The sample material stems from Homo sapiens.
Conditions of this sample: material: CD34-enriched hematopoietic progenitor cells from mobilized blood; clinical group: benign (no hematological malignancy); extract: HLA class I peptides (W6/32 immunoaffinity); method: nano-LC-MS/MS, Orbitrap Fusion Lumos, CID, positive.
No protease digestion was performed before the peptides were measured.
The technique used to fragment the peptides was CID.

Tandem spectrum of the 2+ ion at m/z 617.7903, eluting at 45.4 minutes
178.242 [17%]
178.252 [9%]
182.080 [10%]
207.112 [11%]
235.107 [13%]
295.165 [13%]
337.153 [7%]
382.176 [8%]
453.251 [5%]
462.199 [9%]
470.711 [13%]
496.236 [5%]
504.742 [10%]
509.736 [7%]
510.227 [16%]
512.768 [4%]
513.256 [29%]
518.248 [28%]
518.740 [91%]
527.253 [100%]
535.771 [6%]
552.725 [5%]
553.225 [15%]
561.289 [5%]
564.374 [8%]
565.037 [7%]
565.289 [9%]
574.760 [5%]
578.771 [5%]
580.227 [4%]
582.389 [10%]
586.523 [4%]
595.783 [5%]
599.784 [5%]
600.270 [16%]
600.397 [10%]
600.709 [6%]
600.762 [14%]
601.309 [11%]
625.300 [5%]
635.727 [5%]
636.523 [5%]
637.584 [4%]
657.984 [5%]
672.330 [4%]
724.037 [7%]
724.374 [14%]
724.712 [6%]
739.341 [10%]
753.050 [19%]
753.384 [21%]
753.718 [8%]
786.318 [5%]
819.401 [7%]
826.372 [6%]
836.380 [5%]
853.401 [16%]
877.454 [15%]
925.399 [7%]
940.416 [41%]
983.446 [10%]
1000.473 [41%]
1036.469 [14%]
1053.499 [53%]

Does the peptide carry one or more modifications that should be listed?
No, none.

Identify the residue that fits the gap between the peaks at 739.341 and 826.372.
For a gap of 87.031, the match is serine (S), with residue mass 87.032.

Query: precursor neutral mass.
Subtract 1.00728 from the m/z and multiply the result by 2: 1233.566 Da.

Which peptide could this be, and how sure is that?
YAFKDNSNLY
Probability correct: 0.90
Alternatives: FSFKDNSNLY (0.05)
More than one peptide fits the precursor and some of the fragments.

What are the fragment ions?
b9²⁺	527.253
b9-NH3²⁺	518.740
b9	1053.499
y8	1000.473
b8	940.416
b9-H2O²⁺	518.248
y7	853.401
b9-NH3	1036.469
b8²⁺	470.711
y2	295.165
b2	235.107
a2	207.112
y8-NH3	983.446
b6	739.341
y1	182.080
b8-NH3²⁺	462.199
b3	382.176
b7	826.372
b5	625.300
y4	496.236
y7-NH3	836.380